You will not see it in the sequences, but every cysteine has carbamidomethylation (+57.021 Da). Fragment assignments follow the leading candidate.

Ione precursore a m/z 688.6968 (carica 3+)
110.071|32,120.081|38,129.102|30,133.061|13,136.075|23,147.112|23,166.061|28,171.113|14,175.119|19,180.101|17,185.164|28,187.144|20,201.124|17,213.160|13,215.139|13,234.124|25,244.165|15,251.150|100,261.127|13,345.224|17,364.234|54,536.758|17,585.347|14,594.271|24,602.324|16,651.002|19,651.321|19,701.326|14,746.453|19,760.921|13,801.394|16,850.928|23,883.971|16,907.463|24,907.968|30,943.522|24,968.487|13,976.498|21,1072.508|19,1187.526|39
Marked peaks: {"y1 +K": 147.112, "y2 +P": 244.165, "y5 +NAR": 585.347, "y10": 1072.508, "y10 2+": 536.758, "y11 +N[Deamidated]": 1187.526, "y11 2+": 594.271, "y13 2+ +TI": 701.326, "y15 2+ +TV": 801.394, "y16 2+ +V": 850.928, "y17 2+ +I": 907.463, "y18 3+ +H": 651.002, "b2 +IH": 251.150, "b3 +I": 364.234, "y1-H2O": 129.102, "b7-H2O": 746.453, "internal IV-CO": 185.164, "internal TI-CO": 187.144, "internal VT": 201.124, "internal IV": 213.160, "internal TI": 215.139, "imm H": 110.071, "y17 2+ isotope": 907.968}
ID: IHIVTVTIN[Deamidated]GDDAENARPK (99%)
Modifications: deamidation on N9
Molecular formula: C88H146N26O31
Mass error: +1.9 ppm
Backbone bonds with an ion: 10 of 18
From protein: ADP-sugar pyrophosphatase (NUDT5, Q9UKK9)
Position in protein: 141-159
Taxon: Homo sapiens
Observed mass: 2063.069 Da
Order taken from the database: T5-V6, T7-I8, G10-E14, N15-R17

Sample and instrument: The sample originates from Homo sapiens. Recorded for this sample: extract: multidrug inhibitor bead kinase enrichment; method: 2 m monolithic silica-C18 column, Q Exactive. For these spectra the fragmentation method was HCD.